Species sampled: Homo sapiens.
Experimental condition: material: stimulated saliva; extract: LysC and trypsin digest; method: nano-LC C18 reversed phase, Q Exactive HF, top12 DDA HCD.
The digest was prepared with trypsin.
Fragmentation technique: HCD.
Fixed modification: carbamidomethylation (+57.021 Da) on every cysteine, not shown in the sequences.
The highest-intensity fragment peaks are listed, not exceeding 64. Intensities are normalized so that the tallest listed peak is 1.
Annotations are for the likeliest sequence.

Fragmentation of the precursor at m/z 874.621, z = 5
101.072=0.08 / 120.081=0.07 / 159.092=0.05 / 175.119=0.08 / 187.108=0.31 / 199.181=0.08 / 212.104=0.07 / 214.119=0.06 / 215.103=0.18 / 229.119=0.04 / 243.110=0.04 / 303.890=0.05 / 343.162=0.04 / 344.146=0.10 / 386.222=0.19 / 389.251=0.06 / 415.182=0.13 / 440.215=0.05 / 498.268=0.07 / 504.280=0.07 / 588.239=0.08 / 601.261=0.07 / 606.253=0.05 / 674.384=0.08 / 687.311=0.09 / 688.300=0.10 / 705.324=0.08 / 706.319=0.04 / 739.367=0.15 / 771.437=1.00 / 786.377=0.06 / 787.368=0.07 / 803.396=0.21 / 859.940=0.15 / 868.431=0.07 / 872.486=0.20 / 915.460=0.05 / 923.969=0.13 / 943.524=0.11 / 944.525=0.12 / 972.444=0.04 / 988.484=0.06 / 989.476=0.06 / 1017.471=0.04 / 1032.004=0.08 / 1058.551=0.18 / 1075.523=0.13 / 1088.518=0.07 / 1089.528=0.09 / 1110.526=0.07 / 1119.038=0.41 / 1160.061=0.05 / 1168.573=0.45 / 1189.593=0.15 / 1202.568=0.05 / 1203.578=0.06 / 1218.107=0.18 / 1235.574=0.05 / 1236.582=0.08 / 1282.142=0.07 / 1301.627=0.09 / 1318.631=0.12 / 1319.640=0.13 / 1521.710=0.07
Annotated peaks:
175.119  y1+
739.367  y11++
803.396  y12++
859.940  y13++
923.969  y14++
988.484  y15++
1032.004  y16++
1075.523  y17++
1119.038  y18++
1168.573  y19++
1218.107  y20++
1282.142  y21++
1318.631  y32+++
215.103  b2+
344.146  b3+
415.182  b4+
601.261  b5+
915.460  y14-NH3++
1110.526  y18-NH3++
1160.061  y19-NH3++
187.108  a2+
229.119  int VE
243.110  int NQ
101.072  imm. Q
120.081  imm. F
159.092  imm. W
First choice: DVEAWFNTQTEELNQQVVSSSEQLQCCQTEIIELRR at M+1 - 0.80 / anything else - 0.20
Neutral mass: 4368.069 Da (M+1 peak)